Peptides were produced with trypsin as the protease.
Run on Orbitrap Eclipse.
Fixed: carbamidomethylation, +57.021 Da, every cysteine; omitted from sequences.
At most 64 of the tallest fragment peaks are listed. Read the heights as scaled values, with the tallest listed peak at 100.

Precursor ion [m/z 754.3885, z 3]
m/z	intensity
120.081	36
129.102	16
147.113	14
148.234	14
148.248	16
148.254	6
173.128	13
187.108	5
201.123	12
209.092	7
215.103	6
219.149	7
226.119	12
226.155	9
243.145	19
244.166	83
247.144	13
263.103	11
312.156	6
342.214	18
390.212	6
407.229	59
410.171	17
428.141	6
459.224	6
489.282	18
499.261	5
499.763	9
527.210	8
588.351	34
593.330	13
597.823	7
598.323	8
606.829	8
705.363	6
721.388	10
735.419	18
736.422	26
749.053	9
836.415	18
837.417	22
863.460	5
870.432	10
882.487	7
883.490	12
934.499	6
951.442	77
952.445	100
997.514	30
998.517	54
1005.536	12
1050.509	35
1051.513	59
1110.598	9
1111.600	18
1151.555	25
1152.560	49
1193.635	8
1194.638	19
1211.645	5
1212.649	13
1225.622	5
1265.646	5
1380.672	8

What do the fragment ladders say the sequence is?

The precursor has m/z 754.3885 and charge 3+, which gives a neutral mass of 2260.144 Da.

y ions: C-terminus first, starting mass water plus a proton (19.018):
y1 147.113: +128.095 = K
y2 244.166: +97.053 = P
y3 407.229: +163.063 = Y
y5 593.330: +186.101 = a gap consistent with S + V
y6 721.388: +128.058 = Q
y7 836.415: +115.027 = D
y8 951.442: +115.027 = D
y9 1050.509: +99.067 = V
y10 1151.555: +101.046 = T
From the last y ion up to MH+: 1109.60 = a stretch that the mass alone does not identify

Here is the b series, read from the N-terminus and starting from a proton (1.007):
b2 243.145: +242.138 = a gap consistent with E + L/I, or K + N
b3 342.214: +99.069 = V
b4 489.282: +147.068 = F
b5 588.351: +99.069 = V
b6 735.419: +147.068 = F
b7 882.487: +147.068 = F
b8 997.514: +115.027 = D
b9 1110.598: +113.084 = L/I
b10 1211.645: +101.047 = T

From these steps alone: <gap 242.138>VFVFFDLTVDDQ<gap 186.101>YPK. Leu and Ile weigh the same, so both are written L.

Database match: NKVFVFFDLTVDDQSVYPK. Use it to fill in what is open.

NK accounts for the 242.138 gap (calc. 242.138).
SV accounts for the 186.101 gap (calc. 186.100).
Peptide mass: 2260.142 Da (calculated).

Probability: 99%
Annotation: 120.081 Imm-F | 129.102 y1-H2O+ | 147.113 y1+ | 173.128 TV-CO internal | 187.108 SV internal | 201.123 TV internal | 215.103 VD internal | 219.149 VF-CO internal | 226.119 b2-NH3+ | 226.155 y2-H2O+ | 243.145 b2+ | 244.166 y2+ | 247.144 VF internal | 263.103 FD internal | 342.214 b3+ | 407.229 y3+ | 410.171 FFD internal | 489.282 b4+ | 499.261 b8++ | 588.351 b5+ | 593.330 y5+ | 721.388 y6+ | 735.419 b6+ | 836.415 y7+ | 882.487 b7+ | 951.442 y8+ | 997.514 b8+ | 1050.509 y9+ | 1110.598 b9+ | 1151.555 y10+ | 1193.635 b10-H2O+ | 1211.645 b10+